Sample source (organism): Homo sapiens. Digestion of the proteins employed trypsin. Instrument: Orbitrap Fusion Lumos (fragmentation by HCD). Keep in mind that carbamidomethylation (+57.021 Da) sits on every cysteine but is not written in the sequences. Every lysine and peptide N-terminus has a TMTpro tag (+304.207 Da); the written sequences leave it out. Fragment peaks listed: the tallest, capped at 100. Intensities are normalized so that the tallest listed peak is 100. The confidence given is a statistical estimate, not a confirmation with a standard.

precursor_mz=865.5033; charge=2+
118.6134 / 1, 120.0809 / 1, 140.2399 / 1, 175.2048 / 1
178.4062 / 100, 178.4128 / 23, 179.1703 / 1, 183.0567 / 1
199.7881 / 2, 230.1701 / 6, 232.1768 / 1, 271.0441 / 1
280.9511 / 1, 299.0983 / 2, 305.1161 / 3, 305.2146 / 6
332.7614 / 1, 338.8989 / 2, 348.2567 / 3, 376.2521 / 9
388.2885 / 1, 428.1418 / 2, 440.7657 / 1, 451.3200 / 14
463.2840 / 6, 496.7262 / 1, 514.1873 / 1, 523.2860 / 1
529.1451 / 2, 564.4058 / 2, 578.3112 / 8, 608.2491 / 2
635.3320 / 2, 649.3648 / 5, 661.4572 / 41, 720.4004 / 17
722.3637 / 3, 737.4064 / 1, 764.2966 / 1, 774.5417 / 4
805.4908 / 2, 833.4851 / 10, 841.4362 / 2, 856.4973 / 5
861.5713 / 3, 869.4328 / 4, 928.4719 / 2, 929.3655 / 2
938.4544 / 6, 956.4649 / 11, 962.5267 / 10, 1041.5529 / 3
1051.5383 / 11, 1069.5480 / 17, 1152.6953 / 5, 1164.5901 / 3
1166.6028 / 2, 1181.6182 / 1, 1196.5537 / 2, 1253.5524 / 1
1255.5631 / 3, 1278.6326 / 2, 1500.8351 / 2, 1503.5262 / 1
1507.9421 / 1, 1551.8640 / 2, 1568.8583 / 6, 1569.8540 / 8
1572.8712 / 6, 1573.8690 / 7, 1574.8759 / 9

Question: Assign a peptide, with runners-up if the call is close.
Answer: ASDGSFSLPLK
Confidence in the match: secure

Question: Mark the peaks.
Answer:
| m/z | ion |
|---|---|
| 120.08 | imm(F) |
| 305.21 | intact tag |
| 348.26 | a1 |
| 376.25 | b1 |
| 451.32 | y1 |
| 463.28 | b2 |
| 564.41 | y2 |
| 578.31 | b3 |
| 635.33 | b4 |
| 661.46 | y3 |
| 722.36 | b5 |
| 774.54 | y4 |
| 841.44 | a6 |
| 856.50 | p-H2O^2 |
| 861.57 | y5 |
| 869.43 | b6 |
| 928.47 | a7 |
| 938.45 | b7-H2O |
| 956.46 | b7 |
| 1041.55 | a8 |
| 1051.54 | b8-H2O |
| 1069.55 | b8 |
| 1152.70 | y8 |
| 1166.60 | b9 |

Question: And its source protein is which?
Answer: Nuclear factor NF-kappa-B p100 subunit (NFKB2, Q00653), residues 200 to 210.

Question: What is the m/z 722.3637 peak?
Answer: m/z 722.3637, ion b5, the first 5 residues (ASDGS), charge 1+.

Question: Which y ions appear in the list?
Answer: y1, y2, y3, y4, y5 and y8.

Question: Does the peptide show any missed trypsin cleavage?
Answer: Missed cleavages: none.